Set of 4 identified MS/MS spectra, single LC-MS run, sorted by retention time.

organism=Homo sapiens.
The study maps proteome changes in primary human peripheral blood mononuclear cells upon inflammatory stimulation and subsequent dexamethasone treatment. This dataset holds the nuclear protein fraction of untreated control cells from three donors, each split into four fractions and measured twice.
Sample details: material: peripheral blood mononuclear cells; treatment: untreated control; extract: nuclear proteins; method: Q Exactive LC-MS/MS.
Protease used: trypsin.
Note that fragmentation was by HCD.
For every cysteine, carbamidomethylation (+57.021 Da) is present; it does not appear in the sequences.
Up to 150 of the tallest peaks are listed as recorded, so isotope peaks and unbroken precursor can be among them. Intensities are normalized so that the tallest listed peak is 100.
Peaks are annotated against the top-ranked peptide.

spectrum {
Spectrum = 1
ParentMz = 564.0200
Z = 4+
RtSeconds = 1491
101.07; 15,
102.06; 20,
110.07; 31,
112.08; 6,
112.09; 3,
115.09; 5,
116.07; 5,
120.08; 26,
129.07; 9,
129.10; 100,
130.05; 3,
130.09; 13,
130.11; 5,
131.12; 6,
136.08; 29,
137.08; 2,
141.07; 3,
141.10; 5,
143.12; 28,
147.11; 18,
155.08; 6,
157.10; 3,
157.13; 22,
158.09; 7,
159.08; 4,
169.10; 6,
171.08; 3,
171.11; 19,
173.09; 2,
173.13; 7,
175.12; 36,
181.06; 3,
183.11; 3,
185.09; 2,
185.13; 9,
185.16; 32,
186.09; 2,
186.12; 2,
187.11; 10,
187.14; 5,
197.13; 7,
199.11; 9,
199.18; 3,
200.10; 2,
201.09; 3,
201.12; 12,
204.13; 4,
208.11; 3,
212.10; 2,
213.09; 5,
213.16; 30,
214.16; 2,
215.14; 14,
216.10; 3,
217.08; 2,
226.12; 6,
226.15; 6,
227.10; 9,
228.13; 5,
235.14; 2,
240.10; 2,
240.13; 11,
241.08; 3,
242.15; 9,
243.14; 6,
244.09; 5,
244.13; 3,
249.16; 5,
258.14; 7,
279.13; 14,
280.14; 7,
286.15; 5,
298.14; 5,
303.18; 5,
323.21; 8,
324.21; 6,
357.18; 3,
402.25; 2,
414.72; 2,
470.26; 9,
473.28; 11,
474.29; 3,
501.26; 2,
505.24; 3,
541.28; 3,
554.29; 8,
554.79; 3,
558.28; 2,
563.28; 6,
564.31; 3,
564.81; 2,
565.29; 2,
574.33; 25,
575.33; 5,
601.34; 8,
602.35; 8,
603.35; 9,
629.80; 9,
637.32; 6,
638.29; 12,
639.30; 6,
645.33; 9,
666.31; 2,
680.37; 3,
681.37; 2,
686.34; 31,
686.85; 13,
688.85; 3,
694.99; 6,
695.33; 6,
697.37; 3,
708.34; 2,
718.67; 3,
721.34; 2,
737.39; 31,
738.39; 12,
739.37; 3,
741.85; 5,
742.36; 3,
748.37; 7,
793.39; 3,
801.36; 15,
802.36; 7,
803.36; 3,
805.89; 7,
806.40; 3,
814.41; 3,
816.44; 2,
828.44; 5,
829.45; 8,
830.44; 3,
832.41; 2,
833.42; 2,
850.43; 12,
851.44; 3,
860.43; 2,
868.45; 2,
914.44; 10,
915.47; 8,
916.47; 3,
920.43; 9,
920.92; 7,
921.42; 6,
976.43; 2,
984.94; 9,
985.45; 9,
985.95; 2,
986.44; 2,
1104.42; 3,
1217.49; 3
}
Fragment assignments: Imm-Q = 101.07, Imm-E = 102.06, Imm-R-NH3 = 112.09, Imm-Y = 136.08, Imm-Y+i = 137.08, a2 = 143.12, y1-NH3 = 158.09, b2 = 171.11, y1 = 175.12, y2-NH3 = 286.15, y2 = 303.18, y3 = 402.25, y4 = 473.28, y4+i = 474.29, y5 = 574.33, y5+i = 575.33, y17³⁺ = 694.99, y17³⁺+i = 695.33, y18³⁺ = 718.67, y6 = 737.39, y6+i = 738.39, y12-H2O²⁺ = 739.37, y13²⁺ = 805.89, y13²⁺+i = 806.40, y15²⁺ = 920.92, y15²⁺+i = 921.42, y16-H2O²⁺ = 976.43
Plausible peptides: {"VALEN[Deamidated]DDRSEEEKYTAVQR": "90%", "VALENDDRSEEEKYTAVQR with an M+1 precursor": "10%"}
The 1 Da shift has two readings: isotope or deamidation.
Precursor error: -2.1 ppm; Cleavages seen: 10 of 18

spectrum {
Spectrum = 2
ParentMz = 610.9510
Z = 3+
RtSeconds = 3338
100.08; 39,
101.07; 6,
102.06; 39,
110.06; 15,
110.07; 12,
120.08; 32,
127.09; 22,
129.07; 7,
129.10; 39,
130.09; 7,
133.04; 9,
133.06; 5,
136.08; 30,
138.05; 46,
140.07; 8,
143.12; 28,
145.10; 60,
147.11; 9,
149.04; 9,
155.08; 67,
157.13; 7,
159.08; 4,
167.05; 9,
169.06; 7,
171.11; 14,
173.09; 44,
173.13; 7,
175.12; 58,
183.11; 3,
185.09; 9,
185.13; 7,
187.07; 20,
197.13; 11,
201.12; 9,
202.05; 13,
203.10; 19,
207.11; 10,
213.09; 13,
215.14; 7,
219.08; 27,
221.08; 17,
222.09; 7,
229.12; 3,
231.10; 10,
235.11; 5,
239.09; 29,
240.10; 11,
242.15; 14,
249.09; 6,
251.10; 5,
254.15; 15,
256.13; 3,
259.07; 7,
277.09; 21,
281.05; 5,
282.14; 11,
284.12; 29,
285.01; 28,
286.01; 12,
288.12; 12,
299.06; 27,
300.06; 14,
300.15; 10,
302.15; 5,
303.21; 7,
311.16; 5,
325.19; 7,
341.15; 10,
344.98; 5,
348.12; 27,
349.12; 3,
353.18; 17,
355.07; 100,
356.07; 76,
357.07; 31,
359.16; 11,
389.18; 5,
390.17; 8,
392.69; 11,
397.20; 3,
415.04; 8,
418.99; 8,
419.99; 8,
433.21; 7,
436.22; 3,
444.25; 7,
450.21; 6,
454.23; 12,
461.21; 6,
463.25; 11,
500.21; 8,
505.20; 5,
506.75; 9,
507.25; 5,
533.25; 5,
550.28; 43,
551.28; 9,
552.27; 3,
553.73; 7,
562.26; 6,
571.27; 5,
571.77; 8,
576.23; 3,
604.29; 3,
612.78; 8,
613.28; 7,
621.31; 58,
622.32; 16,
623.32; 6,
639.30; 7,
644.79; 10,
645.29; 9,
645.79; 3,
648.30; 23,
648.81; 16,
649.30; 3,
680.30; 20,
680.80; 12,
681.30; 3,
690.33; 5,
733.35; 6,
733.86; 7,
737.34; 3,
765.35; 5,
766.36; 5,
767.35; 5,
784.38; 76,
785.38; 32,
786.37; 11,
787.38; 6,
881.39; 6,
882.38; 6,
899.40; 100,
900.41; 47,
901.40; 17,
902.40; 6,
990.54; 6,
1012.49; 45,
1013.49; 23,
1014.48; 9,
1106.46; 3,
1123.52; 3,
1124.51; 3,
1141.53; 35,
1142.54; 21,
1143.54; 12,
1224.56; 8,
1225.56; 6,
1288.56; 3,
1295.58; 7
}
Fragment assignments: Imm-E = 102.06, Imm-C(cam) = 133.04, Imm-Y = 136.08, internal GI-CO = 143.12, a2 = 145.10, b2-H2O = 155.08, internal IA-CO = 157.13, internal AS = 159.08, internal EG-H2O = 169.06, internal GI = 171.11, b2 = 173.09, y1 = 175.12, internal IA = 185.13, internal EG = 187.07, internal ID-CO = 201.12, internal TE-CO = 203.10, internal YA-CO = 207.11, internal TE-H2O = 213.09, internal AM[Oxidation] = 219.08, internal ID = 229.12, internal TE = 231.10, internal YA = 235.11, internal GIA = 242.15, internal M[Oxidation]E-CO = 249.09, internal M[Oxidation]E-H2O = 259.07, internal M[Oxidation]E = 277.09, internal EGI-H2O = 282.14, b3-H2O = 284.12, internal TEG = 288.12, internal EGI = 300.15, y5-H2O²⁺ = 302.15, y2 = 303.21, y5²⁺ = 311.16, b4-H2O = 341.15, internal AM[Oxidation]E = 348.12, internal AM[Oxidation]E+i = 349.12, b4 = 359.16, internal GIAM[Oxidation] = 389.18, internal M[Oxidation]EI = 390.17, y6²⁺ = 392.69, y7²⁺ = 450.21, b5-H2O = 454.23, internal IAM[Oxidation]E = 461.21, y3 = 463.25, internal M[Oxidation]EID = 505.20, y8²⁺ = 506.75, y8²⁺+i = 507.25, y4-NH3 = 533.25, y4 = 550.28, y4+i = 551.28, y9-H2O²⁺ = 562.26, y9²⁺ = 571.27, y5-NH3 = 604.29, y10-CH4SO²⁺ = 612.78, y10-CH4SO²⁺+i = 613.28, y5 = 621.31, y5+i = 622.32, y10²⁺ = 644.79, y10²⁺+i = 645.29, y10²⁺+2i = 645.79, y11-CH4SO²⁺ = 648.30, y11-CH4SO²⁺+i = 648.81, y11-CH4SO²⁺+2i = 649.30, y11²⁺ = 680.30, y11²⁺+i = 680.80, y11²⁺+2i = 681.30, y13-CH4SO²⁺ = 733.35, y13-CH4SO²⁺+i = 733.86, y13²⁺ = 765.35, y6-NH3 = 767.35, y6 = 784.38, y6+i = 785.38, y6+2i = 786.37, y6+3i = 787.38, y7-H2O = 881.39, y7-NH3 = 882.38, y7 = 899.40, y7+i = 900.41, y7+2i = 901.40, y7+3i = 902.40, y8 = 1012.49, y8+i = 1013.49, y8+2i = 1014.48, y9-H2O = 1123.52, y9-NH3 = 1124.51, y9 = 1141.53, y9+i = 1142.54, y9+2i = 1143.54, y10 = 1288.56
Plausible peptides: {"ATEGIAM[Oxidation]EIDYASCKR": "99%"}
Precursor error: +1.3 ppm; Cleavages seen: 14 of 15

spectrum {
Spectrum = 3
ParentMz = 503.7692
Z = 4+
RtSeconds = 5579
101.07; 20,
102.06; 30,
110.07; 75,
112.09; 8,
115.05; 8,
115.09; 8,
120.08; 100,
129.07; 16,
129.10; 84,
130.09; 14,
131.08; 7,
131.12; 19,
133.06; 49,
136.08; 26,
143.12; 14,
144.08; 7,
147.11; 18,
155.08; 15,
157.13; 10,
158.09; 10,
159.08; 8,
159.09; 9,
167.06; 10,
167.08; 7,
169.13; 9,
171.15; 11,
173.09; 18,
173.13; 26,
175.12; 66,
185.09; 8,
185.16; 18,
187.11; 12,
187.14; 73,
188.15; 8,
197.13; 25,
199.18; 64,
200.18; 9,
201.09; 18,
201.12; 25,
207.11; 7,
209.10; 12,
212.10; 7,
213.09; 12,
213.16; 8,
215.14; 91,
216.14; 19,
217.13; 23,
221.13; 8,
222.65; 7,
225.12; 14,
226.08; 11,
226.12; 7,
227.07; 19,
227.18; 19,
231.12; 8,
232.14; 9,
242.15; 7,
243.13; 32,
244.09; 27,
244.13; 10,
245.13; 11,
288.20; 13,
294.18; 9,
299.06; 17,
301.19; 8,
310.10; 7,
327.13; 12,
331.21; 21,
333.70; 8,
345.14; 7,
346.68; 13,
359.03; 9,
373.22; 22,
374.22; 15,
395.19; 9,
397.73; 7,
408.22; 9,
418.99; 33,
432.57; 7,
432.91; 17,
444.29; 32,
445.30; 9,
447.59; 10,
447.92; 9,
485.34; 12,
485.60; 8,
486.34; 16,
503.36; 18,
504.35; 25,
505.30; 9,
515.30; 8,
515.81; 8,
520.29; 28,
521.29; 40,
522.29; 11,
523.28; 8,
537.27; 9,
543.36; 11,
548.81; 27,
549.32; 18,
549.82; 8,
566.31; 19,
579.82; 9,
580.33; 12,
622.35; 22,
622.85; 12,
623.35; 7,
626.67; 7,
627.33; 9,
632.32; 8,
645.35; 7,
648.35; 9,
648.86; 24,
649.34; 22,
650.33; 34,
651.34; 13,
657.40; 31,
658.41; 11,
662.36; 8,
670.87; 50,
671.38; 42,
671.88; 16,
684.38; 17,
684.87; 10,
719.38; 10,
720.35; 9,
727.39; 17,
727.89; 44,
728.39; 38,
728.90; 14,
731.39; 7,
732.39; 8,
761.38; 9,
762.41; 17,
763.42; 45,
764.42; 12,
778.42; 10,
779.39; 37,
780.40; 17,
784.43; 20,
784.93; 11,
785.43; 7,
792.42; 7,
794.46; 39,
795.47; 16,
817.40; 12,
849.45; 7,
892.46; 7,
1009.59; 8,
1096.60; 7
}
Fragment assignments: Imm-Q = 101.07, Imm-H = 110.07, Imm-R-NH3 = 112.09, Imm-F = 120.08, y1-NH3 = 158.09, y1 = 175.12, b2-H2O = 226.08, b2-NH3 = 227.07, y2 = 232.14, b2 = 244.09, b3-H2O = 327.13, y3 = 331.21, b3 = 345.14, y7²⁺ = 397.73, y4 = 444.29, y4+i = 445.30, y12³⁺ = 447.59, y12³⁺+i = 447.92, y5 = 543.36, y10²⁺ = 548.81, y10²⁺+i = 549.32, y10²⁺+2i = 549.82, y11²⁺ = 622.35, y11²⁺+i = 622.85, y11²⁺+2i = 623.35, y6 = 657.40, y6+i = 658.41, y12-NH3²⁺ = 662.36, y12²⁺ = 670.87, y12²⁺+i = 671.38, y12²⁺+2i = 671.88, y13-H2O²⁺ = 719.38, y7 = 794.46, y7+i = 795.47, y9 = 1009.59
Plausible peptides: {"DQTIVDPFSSKHNVIVGR": "99%"}
Precursor error: -0.5 ppm; Cleavages seen: 13 of 17

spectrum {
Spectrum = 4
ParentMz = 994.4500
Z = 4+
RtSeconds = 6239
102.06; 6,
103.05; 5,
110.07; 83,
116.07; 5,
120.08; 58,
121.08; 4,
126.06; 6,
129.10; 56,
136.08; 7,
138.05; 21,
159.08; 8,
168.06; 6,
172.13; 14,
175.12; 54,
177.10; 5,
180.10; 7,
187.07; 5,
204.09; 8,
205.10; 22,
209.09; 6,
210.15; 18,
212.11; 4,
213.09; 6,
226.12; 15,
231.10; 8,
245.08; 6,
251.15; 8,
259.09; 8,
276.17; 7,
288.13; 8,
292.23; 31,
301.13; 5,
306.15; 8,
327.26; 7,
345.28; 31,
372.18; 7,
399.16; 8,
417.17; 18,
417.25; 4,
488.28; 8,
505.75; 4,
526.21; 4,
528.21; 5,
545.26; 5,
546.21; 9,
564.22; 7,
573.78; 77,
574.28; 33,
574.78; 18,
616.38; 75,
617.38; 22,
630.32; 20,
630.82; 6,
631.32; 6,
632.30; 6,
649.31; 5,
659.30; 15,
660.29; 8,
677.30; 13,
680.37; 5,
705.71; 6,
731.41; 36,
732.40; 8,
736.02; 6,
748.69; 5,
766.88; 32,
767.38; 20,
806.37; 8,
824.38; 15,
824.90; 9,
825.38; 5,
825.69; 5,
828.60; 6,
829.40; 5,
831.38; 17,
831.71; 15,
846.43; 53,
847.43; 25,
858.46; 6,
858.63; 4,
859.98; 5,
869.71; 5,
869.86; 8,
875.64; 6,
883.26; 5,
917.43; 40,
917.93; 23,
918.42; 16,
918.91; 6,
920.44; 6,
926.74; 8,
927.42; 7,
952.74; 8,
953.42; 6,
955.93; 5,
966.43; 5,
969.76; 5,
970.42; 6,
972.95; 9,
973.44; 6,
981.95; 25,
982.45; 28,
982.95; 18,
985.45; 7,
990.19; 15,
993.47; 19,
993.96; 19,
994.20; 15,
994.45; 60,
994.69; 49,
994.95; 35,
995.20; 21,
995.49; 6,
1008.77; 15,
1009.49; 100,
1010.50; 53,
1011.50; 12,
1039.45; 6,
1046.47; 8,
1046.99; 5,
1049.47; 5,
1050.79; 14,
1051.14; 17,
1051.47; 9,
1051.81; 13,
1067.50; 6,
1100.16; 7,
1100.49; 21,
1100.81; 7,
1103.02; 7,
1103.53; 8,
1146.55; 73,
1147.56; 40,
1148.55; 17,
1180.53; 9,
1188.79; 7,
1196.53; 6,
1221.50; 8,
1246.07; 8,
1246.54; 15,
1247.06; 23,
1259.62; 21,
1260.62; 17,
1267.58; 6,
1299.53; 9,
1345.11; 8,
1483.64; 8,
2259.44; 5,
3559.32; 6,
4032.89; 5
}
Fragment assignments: Imm-E = 102.06, Imm-H = 110.07, Imm-F = 120.08, Imm-F+i = 121.08, Imm-Y = 136.08, internal GT = 159.08, y1 = 175.12, a2 = 177.10, internal EG = 187.07, b2 = 205.10, internal TE-H2O = 213.09, internal TE = 231.10, internal DE = 245.08, internal IH = 251.15, internal EE = 259.09, internal FK = 276.17, b3-H2O = 288.13, internal HY = 301.13, b3 = 306.15, b4-H2O = 417.17, y3 = 417.25, y4 = 488.28, b5-H2O = 546.21, b5 = 564.22, y9²⁺ = 573.78, y9²⁺+i = 574.28, y9²⁺+2i = 574.78, y5 = 616.38, y5+i = 617.38, y10²⁺ = 630.32, a6 = 649.31, b6-H2O = 659.30, b6 = 677.30, y6 = 731.41, y13²⁺ = 766.88, y13²⁺+i = 767.38, b7-H2O = 806.37, b7 = 824.38, y7-NH3 = 829.40, y7 = 846.43, y7+i = 847.43, y16²⁺ = 917.43, y16²⁺+i = 917.93, y16²⁺+2i = 918.42, y26³⁺ = 926.74, y27³⁺ = 969.76, y17-H2O²⁺ = 972.95, y17-NH3²⁺ = 973.44, y17²⁺ = 981.95, y17²⁺+i = 982.45, y17²⁺+2i = 982.95, precursor⁴⁺ = 994.20, precursor⁴⁺+i = 994.45, precursor⁴⁺+2i = 994.69, precursor⁴⁺+3i = 994.95, y8 = 1009.49, y8+i = 1010.50, y8+2i = 1011.50, b9-H2O = 1049.47, y29³⁺ = 1050.79, y29³⁺+i = 1051.14, y29³⁺+2i = 1051.47, y29³⁺+3i = 1051.81, b9 = 1067.50, y19²⁺ = 1103.02, y9 = 1146.55, y9+i = 1147.56, y9+2i = 1148.55, y32³⁺ = 1180.53, b10 = 1196.53, b23²⁺ = 1221.50, y23²⁺ = 1246.07, y10 = 1259.62, y10+i = 1260.62, b11 = 1267.58, b25-H2O²⁺ = 1299.53, y25-H2O²⁺ = 1345.11, b13 = 1483.64
Plausible peptides: {"FGTEELFKDEATDGGGDNKEGEDSSVIHYDDKAIER with an M+1 precursor": "85%"}
Cleavages seen: 23 of 35